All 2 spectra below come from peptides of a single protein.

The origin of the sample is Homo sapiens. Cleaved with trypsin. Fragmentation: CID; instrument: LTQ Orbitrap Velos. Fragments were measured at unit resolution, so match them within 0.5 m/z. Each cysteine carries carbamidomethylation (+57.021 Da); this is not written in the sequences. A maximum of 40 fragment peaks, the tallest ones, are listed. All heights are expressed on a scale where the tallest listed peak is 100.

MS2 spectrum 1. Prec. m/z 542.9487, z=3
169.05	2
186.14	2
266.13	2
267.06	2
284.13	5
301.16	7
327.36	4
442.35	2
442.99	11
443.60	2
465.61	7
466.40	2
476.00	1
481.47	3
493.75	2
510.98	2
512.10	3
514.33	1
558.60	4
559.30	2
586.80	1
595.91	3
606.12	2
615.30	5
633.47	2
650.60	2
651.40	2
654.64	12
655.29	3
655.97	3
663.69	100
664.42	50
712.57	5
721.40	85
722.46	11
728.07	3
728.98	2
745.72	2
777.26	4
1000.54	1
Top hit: GQDPLADR[Label:13C(6)15N(4)]GEK[Label:13C(6)15N(2)]DTAK[Label:13C(6)15N(2)]
Match confidence: 99%
Peak labels:
- b_3-NH3, 284.13
- b_3, 301.16
- y_3, 327.36
- y_4, 442.35
- y_12+++, 442.99
- y_13+++, 481.47
- y_11++, 615.30
- y_12++, 663.69
- y_13-H2O++, 712.57
- y_13++, 721.40
- b_14-H2O++, 728.07

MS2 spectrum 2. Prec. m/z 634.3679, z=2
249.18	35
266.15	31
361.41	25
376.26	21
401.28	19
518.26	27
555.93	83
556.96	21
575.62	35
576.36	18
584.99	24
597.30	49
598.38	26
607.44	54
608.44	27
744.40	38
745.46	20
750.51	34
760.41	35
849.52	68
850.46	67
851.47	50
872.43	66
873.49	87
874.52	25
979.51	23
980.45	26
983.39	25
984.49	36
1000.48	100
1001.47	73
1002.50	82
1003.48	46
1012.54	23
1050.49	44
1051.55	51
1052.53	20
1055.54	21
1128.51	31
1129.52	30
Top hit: VR[Label:13C(6)15N(4)]ELELVYAR[Label:13C(6)15N(4)]
Match confidence: 99%
Peak labels:
- b_2-NH3, 249.18
- b_2, 266.15
- y_3-H2O, 401.28
- y_4, 518.26
- y_9++, 584.99
- b_6, 750.51
- y_6, 760.41
- b_7, 849.52
- y_7, 873.49
- y_7 M+1, 874.52
- y_8, 1002.50
- y_8 M+1, 1003.48
- b_8, 1012.54

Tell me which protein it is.
Major vault protein (MVP, Q14764).

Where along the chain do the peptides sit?
GQDPLADRGEKDTAK (430-444), VRELELVYAR (765-774).

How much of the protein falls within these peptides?
Coverage by residue: 25 of 893 (3%).